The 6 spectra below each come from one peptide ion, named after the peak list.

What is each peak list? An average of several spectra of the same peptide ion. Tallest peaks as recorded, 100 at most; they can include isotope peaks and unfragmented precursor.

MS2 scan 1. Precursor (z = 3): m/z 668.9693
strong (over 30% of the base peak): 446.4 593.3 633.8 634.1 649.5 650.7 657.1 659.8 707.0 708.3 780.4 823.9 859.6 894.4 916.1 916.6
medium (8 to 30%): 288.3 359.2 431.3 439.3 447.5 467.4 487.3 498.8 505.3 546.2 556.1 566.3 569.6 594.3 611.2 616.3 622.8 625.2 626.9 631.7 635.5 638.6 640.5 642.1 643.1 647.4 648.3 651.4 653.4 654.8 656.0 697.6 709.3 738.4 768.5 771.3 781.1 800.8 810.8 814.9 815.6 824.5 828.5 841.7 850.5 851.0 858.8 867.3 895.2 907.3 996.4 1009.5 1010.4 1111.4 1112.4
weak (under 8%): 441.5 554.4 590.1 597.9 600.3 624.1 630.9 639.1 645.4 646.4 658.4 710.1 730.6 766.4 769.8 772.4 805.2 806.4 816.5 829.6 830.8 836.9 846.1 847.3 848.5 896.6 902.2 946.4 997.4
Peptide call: THEVVGDEEDWDFSALR
Estimated probability: 99%
Modifications: none
Matched intensity: 54%
Bonds covered: 12 of 16
Protein: mRNA export protein 33 (mep33, Q9USV4)
Position in protein: 257-273
Matched peaks:
m/z 359.2: y3
m/z 446.4: y4
m/z 447.5: y4 13C
m/z 498.8: b9++
m/z 505.3: y8++
m/z 556.1: b10++
m/z 566.3: b5
m/z 593.3: y5
m/z 594.3: y5 13C
m/z 634.1: y10++
m/z 649.5: b11++
m/z 707.0: b12++
m/z 708.3: y6
m/z 709.3: y6 13C
m/z 738.4: b7
m/z 769.8: y13++
m/z 771.3: b13-H2O++
m/z 780.4: b13++
m/z 814.9: b14-H2O++
m/z 823.9: b14++
m/z 850.5: b15-H2O++
m/z 859.6: b15++
m/z 867.3: b8
m/z 894.4: y7
m/z 916.1: b16++
m/z 996.4: b9
m/z 997.4: b9 13C
m/z 1009.5: y8
m/z 1010.4: y8 13C
m/z 1111.4: b10
m/z 1112.4: b10 13C

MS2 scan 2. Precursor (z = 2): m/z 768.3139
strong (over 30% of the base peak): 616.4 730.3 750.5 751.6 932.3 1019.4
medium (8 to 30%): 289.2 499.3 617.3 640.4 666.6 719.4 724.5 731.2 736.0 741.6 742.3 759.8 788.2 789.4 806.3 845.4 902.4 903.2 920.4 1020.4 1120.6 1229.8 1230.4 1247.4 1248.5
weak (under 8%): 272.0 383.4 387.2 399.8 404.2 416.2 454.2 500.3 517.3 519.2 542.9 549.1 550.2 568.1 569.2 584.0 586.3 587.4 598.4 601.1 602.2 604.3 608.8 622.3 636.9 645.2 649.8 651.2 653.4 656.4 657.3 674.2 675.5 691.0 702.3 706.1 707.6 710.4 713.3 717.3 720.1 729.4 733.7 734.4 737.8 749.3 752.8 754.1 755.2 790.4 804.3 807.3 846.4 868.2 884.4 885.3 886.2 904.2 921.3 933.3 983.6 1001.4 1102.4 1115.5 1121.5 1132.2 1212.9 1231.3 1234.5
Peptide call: VSDNTSSDNPDDNR
Estimated probability: 99%
Modifications: none
Matched intensity: 47%
Bonds covered: 10 of 13
Protein: PAN2-PAN3 deadenylation complex catalytic subunit pan2 (pan2, Q09798)
Position in protein: 766-779
Matched peaks:
m/z 289.2: y2
m/z 387.2: y3-NH3
m/z 404.2: y3
m/z 416.2: b4
m/z 499.3: b5-H2O
m/z 517.3: b5
m/z 519.2: y4
m/z 586.3: b6-H2O
m/z 604.3: b6
m/z 616.4: y5
m/z 617.3: y5 13C
m/z 674.2: b7-NH3
m/z 713.3: y6-NH3
m/z 730.3: y6
m/z 731.2: y6 13C
m/z 806.3: b8
m/z 807.3: b8 13C
m/z 845.4: y7
m/z 846.4: y7 13C
m/z 902.4: b9-H2O
m/z 920.4: b9
m/z 921.3: b9 13C
m/z 932.3: y8
m/z 933.3: y8 13C
m/z 1001.4: y9-H2O
m/z 1019.4: y9
m/z 1020.4: y9 13C
m/z 1102.4: y10-H2O
m/z 1115.5: b11-NH3
m/z 1120.6: y10
m/z 1121.5: y10 13C
m/z 1230.4: b12-NH3
m/z 1231.3: b12-NH3 13C
m/z 1234.5: y11
m/z 1247.4: b12

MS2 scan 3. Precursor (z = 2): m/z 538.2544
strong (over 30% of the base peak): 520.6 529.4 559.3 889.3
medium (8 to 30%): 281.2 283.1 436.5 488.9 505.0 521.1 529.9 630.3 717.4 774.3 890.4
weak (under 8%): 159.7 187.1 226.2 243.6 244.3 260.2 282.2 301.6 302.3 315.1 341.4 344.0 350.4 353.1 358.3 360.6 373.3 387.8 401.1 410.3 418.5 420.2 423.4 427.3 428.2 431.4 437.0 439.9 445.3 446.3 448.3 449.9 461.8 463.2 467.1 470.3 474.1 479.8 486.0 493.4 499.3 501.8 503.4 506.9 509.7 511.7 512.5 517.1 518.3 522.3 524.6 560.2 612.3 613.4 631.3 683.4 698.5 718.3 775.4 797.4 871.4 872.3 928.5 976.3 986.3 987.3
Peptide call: VSDGSASNNPK
Estimated probability: 99%
Modifications: none
Matched intensity: 55%
Bonds covered: 8 of 10
Protein: Ribosome biogenesis protein bms1 (bms1, O94653)
Position in protein: 24-34
Matched peaks:
m/z 187.1: b2
m/z 226.2: y2-H2O
m/z 244.3: y2
m/z 358.3: y3
m/z 428.2: b5-H2O
m/z 488.9: y10++
m/z 499.3: b6-H2O
m/z 517.1: b6
m/z 529.4: precursor-H2O++
m/z 559.3: y5
m/z 560.2: y5 13C
m/z 630.3: y6
m/z 631.3: y6 13C
m/z 717.4: y7
m/z 774.3: y8
m/z 775.4: y8 13C
m/z 871.4: y9-H2O
m/z 889.3: y9
m/z 890.4: y9 13C
m/z 976.3: y10

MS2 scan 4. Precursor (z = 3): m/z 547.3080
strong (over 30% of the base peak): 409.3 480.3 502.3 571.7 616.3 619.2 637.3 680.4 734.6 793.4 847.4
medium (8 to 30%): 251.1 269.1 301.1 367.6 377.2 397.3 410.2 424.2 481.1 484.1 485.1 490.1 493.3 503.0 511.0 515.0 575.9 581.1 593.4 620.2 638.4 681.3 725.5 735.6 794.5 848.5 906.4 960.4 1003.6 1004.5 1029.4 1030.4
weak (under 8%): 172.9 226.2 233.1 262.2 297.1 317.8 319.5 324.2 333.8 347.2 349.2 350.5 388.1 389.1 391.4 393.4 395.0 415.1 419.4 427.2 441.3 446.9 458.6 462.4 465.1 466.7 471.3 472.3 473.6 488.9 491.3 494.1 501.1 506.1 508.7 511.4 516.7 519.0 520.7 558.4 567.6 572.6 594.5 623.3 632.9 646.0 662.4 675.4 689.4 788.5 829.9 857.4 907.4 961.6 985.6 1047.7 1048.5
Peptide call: TAGFLFPILSLAFDK
Estimated probability: 99%
Modifications: none
Matched intensity: 63%
Bonds covered: 11 of 14
Protein: ATP-dependent RNA helicase ded1 (ded1, O13370)
Position in protein: 220-234
Matched peaks:
m/z 262.2: y2
m/z 367.6: b7++
m/z 377.2: b4
m/z 397.3: y7++
m/z 409.3: y3
m/z 424.2: b8++
m/z 480.3: y4
m/z 490.1: b5
m/z 491.3: b5 13C
m/z 502.3: y9++
m/z 575.9: y10++
m/z 581.1: b11++
m/z 593.4: y5
m/z 594.5: y5 13C
m/z 616.3: b12++
m/z 637.3: b6
m/z 638.4: b6 13C
m/z 662.4: y6-H2O
m/z 680.4: y6
m/z 681.3: y6 13C
m/z 725.5: y13-H2O++
m/z 734.6: y13++
m/z 793.4: y7
m/z 794.5: y7 13C
m/z 847.4: b8
m/z 848.5: b8 13C
m/z 906.4: y8
m/z 907.4: y8 13C
m/z 960.4: b9
m/z 961.6: b9 13C
m/z 1003.6: y9
m/z 1004.5: y9 13C
m/z 1047.7: b10
m/z 1048.5: b10 13C

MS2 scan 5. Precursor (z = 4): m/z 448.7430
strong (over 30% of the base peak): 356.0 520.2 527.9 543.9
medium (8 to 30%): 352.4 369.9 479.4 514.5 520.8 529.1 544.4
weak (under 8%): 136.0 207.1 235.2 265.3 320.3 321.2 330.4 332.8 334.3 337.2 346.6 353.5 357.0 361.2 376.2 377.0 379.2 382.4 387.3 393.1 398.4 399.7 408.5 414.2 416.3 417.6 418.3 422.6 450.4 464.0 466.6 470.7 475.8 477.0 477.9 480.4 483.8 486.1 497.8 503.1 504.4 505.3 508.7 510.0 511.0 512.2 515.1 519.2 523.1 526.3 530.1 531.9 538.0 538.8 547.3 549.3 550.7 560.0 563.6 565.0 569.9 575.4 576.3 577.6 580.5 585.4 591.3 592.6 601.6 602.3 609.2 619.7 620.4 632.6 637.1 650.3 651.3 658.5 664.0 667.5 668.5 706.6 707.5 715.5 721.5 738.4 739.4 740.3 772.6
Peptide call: YAERFAPNANEIRLK
Estimated probability: 99%
Modifications: none
Matched intensity: 61%
Bonds covered: 9 of 14
Protein: ATP-dependent RNA helicase dbp5 (dbp5, Q09747)
Position in protein: 303-317
Matched peaks:
m/z 207.1: a2
m/z 235.2: b2
m/z 352.4: y9+++
m/z 369.9: b6++
m/z 416.3: y3
m/z 479.4: y8++
m/z 511.0: b9++
m/z 520.2: b4 or y13+++
m/z 527.9: y9++
m/z 543.9: y14+++
m/z 563.6: y10++
m/z 637.1: y11++
m/z 658.5: y5
m/z 667.5: b5
m/z 668.5: b5 13C
m/z 738.4: b6
m/z 739.4: b6 13C

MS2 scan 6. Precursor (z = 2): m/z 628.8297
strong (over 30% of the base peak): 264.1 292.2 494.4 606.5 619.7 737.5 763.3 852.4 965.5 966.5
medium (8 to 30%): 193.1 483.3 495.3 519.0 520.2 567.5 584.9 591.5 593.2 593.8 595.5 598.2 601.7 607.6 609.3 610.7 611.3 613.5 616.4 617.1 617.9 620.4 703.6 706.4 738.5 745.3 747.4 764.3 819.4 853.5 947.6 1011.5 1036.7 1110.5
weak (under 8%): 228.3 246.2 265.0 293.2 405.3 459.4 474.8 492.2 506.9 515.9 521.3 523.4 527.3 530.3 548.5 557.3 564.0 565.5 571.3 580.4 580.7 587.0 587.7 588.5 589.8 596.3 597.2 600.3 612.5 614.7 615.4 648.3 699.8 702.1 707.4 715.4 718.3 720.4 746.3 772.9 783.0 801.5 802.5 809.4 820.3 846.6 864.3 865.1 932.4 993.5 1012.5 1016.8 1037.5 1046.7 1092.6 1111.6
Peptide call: YQAADTLLYAK
Estimated probability: 90%
Modifications: none
Matched intensity: 35%
Bonds covered: 3 of 10
Protein: Tubulin-folding cofactor D (alp1, Q10197)
Position in protein: 1045-1055
Matched peaks:
m/z 264.1: a2
m/z 292.2: b2
m/z 483.3: y9++
m/z 494.4: y4
m/z 495.3: y4 13C
m/z 619.7: precursor-H2O++
m/z 745.3: b7-H2O
m/z 763.3: b7
m/z 764.3: b7 13C
m/z 947.6: y9-H2O
m/z 965.5: y9
m/z 966.5: y9 13C
m/z 1092.6: b10-H2O
m/z 1110.5: b10
m/z 1111.6: b10 13C

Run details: The sample was taken from Schizosaccharomyces pombe. Fragmented by CID. Fragment masses are of low resolution, good to about 0.5 m/z.